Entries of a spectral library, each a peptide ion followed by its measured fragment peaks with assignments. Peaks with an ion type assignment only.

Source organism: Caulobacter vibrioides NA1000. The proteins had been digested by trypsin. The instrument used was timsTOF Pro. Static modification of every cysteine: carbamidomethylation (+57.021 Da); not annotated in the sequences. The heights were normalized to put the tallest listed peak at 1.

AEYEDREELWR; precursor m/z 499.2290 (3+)
```
344.172 | 0.024 y2-NH3,
361.197 | 0.058 y2,
474.280 | 0.081 y3,
603.320 | 0.028 y4,
732.366 | 0.033 y5,
871.439 | 0.019 y6-NH3,
888.469 | 0.183 y6,
1003.495 | 0.297 y7,
1132.541 | 0.250 y8,
1278.581 | 0.083 y9-NH3,
1295.600 | 1.000 y9,
1406.632 | 0.154 y10-H2O,
1424.645 | 0.194 y10
```
Chance of being right: 0.99

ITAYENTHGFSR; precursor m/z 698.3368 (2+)
```
268.166 | 0.061 b3-H2O,
286.175 | 0.023 b3,
336.154 | 0.011 int. TAY,
409.219 | 0.029 y3,
421.243 | 0.046 a4,
449.215 | 0.017 y4-NH3,
449.241 | 0.016 b4,
465.196 | 0.030 int. TAYE,
465.208 | 0.041 y8-H2O 2+,
466.242 | 0.159 y4,
555.757 | 0.053 y9 2+,
556.253 | 0.063 y9 2+ isotope,
578.280 | 0.022 b5,
582.266 | 0.015 y10-H2O 2+,
582.771 | 0.020 y10-H2O 2+ isotope,
602.759 | 0.012 b11-NH3 2+,
603.298 | 0.144 y5,
641.795 | 0.095 y11 2+,
686.332 | 0.014 y6-H2O,
704.349 | 0.088 y6,
775.365 | 0.019 b7-H2O,
793.371 | 0.013 b7,
800.371 | 0.017 y7-H2O,
818.389 | 0.089 y7,
947.432 | 0.199 y8,
1093.483 | 0.015 y9-NH3,
1110.494 | 0.077 y9,
1181.536 | 0.256 y10,
1182.532 | 0.040 y10 isotope,
1264.569 | 0.081 y11-H2O,
1395.666 | 1.000 prec
```
Chance of being right: 0.99

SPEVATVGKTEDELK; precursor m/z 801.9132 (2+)
```
314.132 | 0.078 b3,
385.209 | 0.023 a4,
389.236 | 0.025 y3,
413.200 | 0.070 b4,
460.242 | 0.025 y8 2+,
466.236 | 0.024 b5-H2O,
475.167 | 0.018 int. TEDE,
484.245 | 0.087 b5,
504.275 | 0.018 y4,
557.288 | 0.026 a6,
567.284 | 0.019 b6-H2O,
585.280 | 0.050 b6,
595.816 | 0.024 y11 2+,
596.318 | 0.025 y11 2+ isotope,
666.343 | 0.069 b7-H2O,
709.875 | 0.021 y13 2+,
728.869 | 0.029 b14 2+,
734.364 | 0.031 y6,
792.909 | 0.055 prec-H2O 2+,
862.442 | 0.027 y7,
919.471 | 0.124 y8,
1018.537 | 0.089 y9,
1190.622 | 0.124 y11,
1602.819 | 1.000 prec
```
Chance of being right: 0.99

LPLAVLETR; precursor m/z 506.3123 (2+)
```
211.147 | 0.032 b2,
276.167 | 0.088 y2,
282.182 | 0.123 int. PLA,
284.195 | 0.083 int. LAV,
324.225 | 0.108 b3,
395.261 | 0.155 b4,
405.211 | 0.032 y3,
440.772 | 0.055 y8-H2O 2+,
494.332 | 0.047 b5,
500.279 | 0.027 y4-H2O,
518.289 | 0.382 y4,
617.360 | 0.418 y5,
670.378 | 0.104 y6-H2O,
688.397 | 1.000 y6,
736.464 | 0.025 b7,
801.483 | 0.835 y7,
898.535 | 0.913 y8
```
Chance of being right: 0.99